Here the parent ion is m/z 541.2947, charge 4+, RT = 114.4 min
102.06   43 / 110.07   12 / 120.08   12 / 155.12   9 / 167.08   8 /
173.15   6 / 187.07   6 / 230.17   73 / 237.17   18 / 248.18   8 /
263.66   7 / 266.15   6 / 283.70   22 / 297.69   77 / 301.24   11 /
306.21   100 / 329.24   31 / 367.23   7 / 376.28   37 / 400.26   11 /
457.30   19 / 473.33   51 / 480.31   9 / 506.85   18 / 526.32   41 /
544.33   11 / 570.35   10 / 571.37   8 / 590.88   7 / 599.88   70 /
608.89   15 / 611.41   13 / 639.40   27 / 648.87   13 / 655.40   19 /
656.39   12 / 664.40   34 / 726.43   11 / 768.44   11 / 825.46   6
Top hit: [+229.1629]-VQS[+79.9663]LEGEK[+229.1629]LS[+79.9663]PK[+229.1629] 0.99
PTMs: a TMT 6/10/11-plex tag on the N-terminus, phosphorylation on S3, a TMT 6/10/11-plex tag on K8, phosphorylation on S10 and a TMT 6/10/11-plex tag on K12 | Intensity explained: 59% | Bond coverage: 5 of 11 | From protein: Microtubule-associated protein 1B (Map1b, P14873) | Position in protein: 1766-1777 | Observed mass: 2161.150 Da | Residues the ladder does not order: S3-E5, G6-S10
Assignments: 376.28 -> y1, 473.33 -> y2, 237.17 -> y2++, 648.87 -> y7++, 329.24 -> b1, 457.30 -> b2, 506.85 -> y5-H3PO4++, 571.37 -> y6-H3PO4++, 599.88 -> y7-H3PO4++, 664.40 -> y8-H3PO4++, 526.32 -> b3-H3PO4, 639.40 -> b4-H3PO4, 768.44 -> b5-H3PO4, 825.46 -> b6-H3PO4, 656.39 -> b8-H3PO4++, 301.24 -> a1, 187.07 -> internal EG, 544.33 -> internal GEK[+229.1629], 102.06 -> imm(E), 230.17 -> cleaved tag

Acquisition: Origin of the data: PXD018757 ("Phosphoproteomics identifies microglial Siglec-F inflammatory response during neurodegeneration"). This sample is of Mus musculus origin. Proteolysis: trypsin. Ion dissociation was performed by HCD.